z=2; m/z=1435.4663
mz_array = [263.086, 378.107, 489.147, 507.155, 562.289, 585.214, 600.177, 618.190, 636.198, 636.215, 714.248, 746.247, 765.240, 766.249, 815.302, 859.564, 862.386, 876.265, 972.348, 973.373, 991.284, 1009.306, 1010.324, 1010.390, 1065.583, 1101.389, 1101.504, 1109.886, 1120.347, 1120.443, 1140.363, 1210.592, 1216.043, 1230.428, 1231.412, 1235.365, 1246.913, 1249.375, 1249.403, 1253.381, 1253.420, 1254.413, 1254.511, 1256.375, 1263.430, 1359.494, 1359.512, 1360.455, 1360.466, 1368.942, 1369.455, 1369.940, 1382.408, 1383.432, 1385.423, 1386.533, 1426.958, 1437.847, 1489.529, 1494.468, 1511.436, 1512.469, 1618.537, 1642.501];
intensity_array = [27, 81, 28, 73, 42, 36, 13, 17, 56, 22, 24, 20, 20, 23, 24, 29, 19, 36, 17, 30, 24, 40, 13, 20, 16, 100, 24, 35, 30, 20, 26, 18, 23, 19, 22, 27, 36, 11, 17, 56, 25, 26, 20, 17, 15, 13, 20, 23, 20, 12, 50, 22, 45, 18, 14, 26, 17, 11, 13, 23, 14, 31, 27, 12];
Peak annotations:
263.086,y(2)
489.147,y(4)-H2O
507.155,y(4)
585.214,b(5)
618.190,y(5)-H2O
636.198,y(5)
714.248,b(6)
765.240,y(6)
876.265,y(7)-H2O
972.348,b(8)
991.284,y(8)-H2O
1009.306,y(8)
1101.389,b(9)
1120.347,y(9)-H2O
1230.428,b(10)
1235.365,y(10)-H2O
1253.381,y(10)
1359.494,b(11)
1382.408,y(11)
1426.958,precursor-NH3++
Plausible peptides:
- NEPEDEEEEEEEEDEDEEEEDED: 99%
Species: Homo sapiens
Neutral mass: 2868.918 Da
Termini: one end was not made by the enzyme
Order taken from the database: N1-D5, D14-E15, D16-E17, E20-D21, E22-D23

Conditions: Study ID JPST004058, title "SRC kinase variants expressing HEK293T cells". Origin (species): Homo sapiens. The sample: strain: HEK293T; material: cell lysate; extract: TiO2 phosphopeptide enrichment. Protein cleavage by trypsin.